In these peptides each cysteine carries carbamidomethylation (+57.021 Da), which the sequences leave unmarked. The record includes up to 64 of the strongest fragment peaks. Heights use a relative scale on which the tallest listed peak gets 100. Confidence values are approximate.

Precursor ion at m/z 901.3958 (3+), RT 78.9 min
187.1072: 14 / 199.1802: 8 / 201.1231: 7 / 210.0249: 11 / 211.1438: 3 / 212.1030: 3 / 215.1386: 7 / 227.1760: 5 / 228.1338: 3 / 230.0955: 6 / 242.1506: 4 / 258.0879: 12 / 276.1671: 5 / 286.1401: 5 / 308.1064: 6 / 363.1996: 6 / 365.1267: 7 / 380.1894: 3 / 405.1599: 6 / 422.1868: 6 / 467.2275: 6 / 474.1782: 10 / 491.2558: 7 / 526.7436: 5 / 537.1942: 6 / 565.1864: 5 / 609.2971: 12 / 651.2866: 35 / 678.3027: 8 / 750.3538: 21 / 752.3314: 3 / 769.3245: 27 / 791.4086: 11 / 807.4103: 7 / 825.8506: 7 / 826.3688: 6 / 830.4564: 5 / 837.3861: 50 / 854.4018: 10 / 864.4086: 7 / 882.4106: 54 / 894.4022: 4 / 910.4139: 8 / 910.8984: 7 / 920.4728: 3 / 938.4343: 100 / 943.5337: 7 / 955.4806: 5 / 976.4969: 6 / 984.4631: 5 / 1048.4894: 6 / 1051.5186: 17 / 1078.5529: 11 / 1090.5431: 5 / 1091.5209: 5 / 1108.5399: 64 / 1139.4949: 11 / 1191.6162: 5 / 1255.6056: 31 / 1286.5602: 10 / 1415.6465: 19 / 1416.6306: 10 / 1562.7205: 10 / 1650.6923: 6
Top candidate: LEHSAACLPCFCFGITSVCQSTR with an M+1 precursor (confidence 0.90)
PTMs: only the fixed ones; Molecular formula: C113H177N33O36S4; Monoisotopic mass: 2700.1917 Da; Matched intensity: 74%; Precursor neutral mass: 2701.166 Da (M+1 peak); Residues whose order the peaks leave open: L1-H3, P9-C10, T22-R23
Peak identities:
187.1072: 14 int. SV / 199.1802: 8 none / 201.1231: 7 none / 210.0249: 11 none / 211.1438: 3 int. LP / 212.1030: 3 none / 215.1386: 7 a2 / 227.1760: 5 none / 228.1338: 3 none / 230.0955: 6 int. PC-28 / 242.1506: 4 none / 258.0879: 12 int. PC / 276.1671: 5 y2 / 286.1401: 5 none / 308.1064: 6 int. CF / 363.1996: 6 y3 / 365.1267: 7 int. CFG / 380.1894: 3 b3 / 405.1599: 6 int. PCF / 422.1868: 6 none / 467.2275: 6 b4 / 474.1782: 10 none / 491.2558: 7 y4 / 526.7436: 5 none / 537.1942: 6 none / 565.1864: 5 int. PCFC / 609.2971: 12 b6 / 651.2866: 35 y5 / 678.3027: 8 none / 750.3538: 21 y6 / 752.3314: 3 none / 769.3245: 27 b7 / 791.4086: 11 none / 807.4103: 7 none / 825.8506: 7 b14(2+) / 826.3688: 6 none / 830.4564: 5 none / 837.3861: 50 y7 / 854.4018: 10 none / 864.4086: 7 b8-18 / 882.4106: 54 b8 / 894.4022: 4 none / 910.4139: 8 none / 910.8984: 7 none / 920.4728: 3 none / 938.4343: 100 y8 / 943.5337: 7 none / 955.4806: 5 none / 976.4969: 6 none / 984.4631: 5 none / 1048.4894: 6 none / 1051.5186: 17 y9 / 1078.5529: 11 none / 1090.5431: 5 y10-18 / 1091.5209: 5 y10-17 / 1108.5399: 64 y10 / 1139.4949: 11 b10 / 1191.6162: 5 none / 1255.6056: 31 y11 / 1286.5602: 10 b11 / 1415.6465: 19 y12 / 1416.6306: 10 none / 1562.7205: 10 y13 / 1650.6923: 6 b14

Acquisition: This one is from Homo sapiens. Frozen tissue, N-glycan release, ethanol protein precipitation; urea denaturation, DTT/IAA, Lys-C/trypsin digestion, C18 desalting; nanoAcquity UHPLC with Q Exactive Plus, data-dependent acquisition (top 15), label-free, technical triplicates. The sample: material: lung tissue; clinical group: adjacent non-malignant lung tissue; method: nanoLC-MS/MS, Q Exactive Plus, data-dependent, label-free. Fragmented by HCD.